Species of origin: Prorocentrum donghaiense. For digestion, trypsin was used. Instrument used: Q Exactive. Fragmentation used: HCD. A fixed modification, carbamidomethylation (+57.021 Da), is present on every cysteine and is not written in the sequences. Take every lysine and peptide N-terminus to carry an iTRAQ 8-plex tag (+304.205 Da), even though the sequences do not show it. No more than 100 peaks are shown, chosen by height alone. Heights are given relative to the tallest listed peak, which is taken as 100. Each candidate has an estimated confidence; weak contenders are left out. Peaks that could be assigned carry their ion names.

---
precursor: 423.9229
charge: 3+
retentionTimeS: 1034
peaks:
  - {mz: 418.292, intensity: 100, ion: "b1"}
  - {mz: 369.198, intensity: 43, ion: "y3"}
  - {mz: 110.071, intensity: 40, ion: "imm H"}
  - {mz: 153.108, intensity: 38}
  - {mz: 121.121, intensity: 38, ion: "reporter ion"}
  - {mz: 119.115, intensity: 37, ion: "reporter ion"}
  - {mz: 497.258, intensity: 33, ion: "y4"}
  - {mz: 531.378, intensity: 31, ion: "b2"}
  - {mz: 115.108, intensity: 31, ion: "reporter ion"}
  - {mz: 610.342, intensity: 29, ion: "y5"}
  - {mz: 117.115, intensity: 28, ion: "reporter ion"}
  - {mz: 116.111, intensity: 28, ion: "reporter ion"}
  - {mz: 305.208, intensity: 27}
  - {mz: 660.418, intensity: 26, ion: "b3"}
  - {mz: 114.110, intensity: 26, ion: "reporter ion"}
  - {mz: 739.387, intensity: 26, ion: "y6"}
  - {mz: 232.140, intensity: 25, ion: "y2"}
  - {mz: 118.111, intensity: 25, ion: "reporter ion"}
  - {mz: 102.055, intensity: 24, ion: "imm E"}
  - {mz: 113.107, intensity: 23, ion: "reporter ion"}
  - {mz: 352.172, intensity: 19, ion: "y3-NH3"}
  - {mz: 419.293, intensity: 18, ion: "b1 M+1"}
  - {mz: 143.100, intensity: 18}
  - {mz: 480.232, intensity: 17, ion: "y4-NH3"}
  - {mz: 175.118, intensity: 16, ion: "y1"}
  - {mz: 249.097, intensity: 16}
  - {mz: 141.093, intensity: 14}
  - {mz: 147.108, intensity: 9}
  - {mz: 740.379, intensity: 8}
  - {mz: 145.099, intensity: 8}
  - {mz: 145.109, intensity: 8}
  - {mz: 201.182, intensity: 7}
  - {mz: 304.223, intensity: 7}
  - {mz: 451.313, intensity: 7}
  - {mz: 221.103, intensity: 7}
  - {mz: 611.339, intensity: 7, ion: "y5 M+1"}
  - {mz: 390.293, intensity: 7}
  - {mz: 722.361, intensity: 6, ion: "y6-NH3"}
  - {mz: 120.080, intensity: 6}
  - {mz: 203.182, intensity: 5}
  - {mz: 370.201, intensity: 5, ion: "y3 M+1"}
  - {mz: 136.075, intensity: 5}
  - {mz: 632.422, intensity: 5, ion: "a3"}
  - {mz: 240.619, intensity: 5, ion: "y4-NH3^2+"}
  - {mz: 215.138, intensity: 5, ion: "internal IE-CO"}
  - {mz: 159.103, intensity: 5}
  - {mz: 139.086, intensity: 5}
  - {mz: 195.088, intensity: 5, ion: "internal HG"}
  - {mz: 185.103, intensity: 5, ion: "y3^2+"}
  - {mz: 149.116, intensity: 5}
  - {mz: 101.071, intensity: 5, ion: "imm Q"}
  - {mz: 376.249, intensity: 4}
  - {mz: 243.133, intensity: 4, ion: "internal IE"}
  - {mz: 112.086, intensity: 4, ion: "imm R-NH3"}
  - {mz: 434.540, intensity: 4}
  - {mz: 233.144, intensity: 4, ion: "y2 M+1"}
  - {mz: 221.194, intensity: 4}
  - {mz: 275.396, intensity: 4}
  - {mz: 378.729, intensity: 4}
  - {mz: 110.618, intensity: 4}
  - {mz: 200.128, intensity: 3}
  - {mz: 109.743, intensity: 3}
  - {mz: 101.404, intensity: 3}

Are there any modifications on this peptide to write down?
No reportable modification.

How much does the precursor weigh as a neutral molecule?
1268.747 Da, calculated as (m/z − 1.00728) × 3.

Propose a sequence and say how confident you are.
IIEIQHGR - secure, 99%

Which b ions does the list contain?
b1, b2 and b3.

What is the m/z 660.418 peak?
Ion b3 is the peak at m/z 660.418: the first 3 residues (IIE), charge 1+.

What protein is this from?
Chlorophyll a-b binding protein, chloroplastic (PCOR1329_LOCUS74066, A0ABN9X781, Prorocentrum cordatum), residues 200 to 207 (other genes whose proteins hold it: 2).

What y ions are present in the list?
y1, y2, y3, y4, y5 and y6.